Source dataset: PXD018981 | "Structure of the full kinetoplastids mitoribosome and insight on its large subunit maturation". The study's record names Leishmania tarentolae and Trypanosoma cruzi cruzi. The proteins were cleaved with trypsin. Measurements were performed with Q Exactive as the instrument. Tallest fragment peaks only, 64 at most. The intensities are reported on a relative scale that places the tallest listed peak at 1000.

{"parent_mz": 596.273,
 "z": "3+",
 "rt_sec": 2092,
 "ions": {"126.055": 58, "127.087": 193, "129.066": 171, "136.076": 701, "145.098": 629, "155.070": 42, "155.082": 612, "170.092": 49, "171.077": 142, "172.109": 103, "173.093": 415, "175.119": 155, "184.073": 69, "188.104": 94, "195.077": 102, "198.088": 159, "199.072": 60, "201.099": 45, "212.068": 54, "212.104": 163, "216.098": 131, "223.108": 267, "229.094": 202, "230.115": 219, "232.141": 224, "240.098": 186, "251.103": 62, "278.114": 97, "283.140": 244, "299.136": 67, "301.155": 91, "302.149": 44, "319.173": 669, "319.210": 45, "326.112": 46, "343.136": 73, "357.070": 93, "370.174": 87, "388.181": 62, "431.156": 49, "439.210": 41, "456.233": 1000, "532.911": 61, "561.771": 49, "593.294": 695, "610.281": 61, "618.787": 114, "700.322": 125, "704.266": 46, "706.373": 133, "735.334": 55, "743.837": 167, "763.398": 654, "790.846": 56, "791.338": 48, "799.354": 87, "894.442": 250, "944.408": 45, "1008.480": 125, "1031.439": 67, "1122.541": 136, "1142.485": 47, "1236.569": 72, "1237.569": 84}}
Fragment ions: 175.119 y1 +R, 232.141 y2 +G, 319.173 y3 +S, 456.233 y4 +H, 593.294 y5 +H, 706.373 y6 +L, 763.398 y7 +G, 894.442 y8 +M, 1008.480 y9 +N, 561.771 y10++ +N, 1236.569 y11 +N, 618.787 y11++, 700.322 y12++ +Y, 743.837 y13++ +S, 173.093 b2 +AT, 301.155 b3 +Q, 388.181 b4 +S, 302.149 y3-NH3, 439.210 y4-NH3, 610.281 y11-NH3++, 799.354 y14-NH3++, 155.082 b2-H2O, 283.140 b3-H2O, 370.174 b4-H2O, 145.098 a2, 188.104 internal QS-CO, 198.088 internal QS-H2O, 201.099 internal NN-CO, 212.104 internal TQ-H2O, 216.098 internal QS, 223.108 internal SY-CO, 229.094 internal NN, 230.115 internal TQ, 251.103 internal SY, 278.114 internal YN, 343.136 internal NNN, 136.076 Y immonium, 1237.569 y11 iso1
Top candidate: ATQSYNNNMGLHHSGR
Assignment confidence: secure
Modified residues: none; Monoisotopic mass: 1785.7965 Da; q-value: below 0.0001; Neutral mass: 1785.797 Da; Order not fixed by the main ion series: A1-T2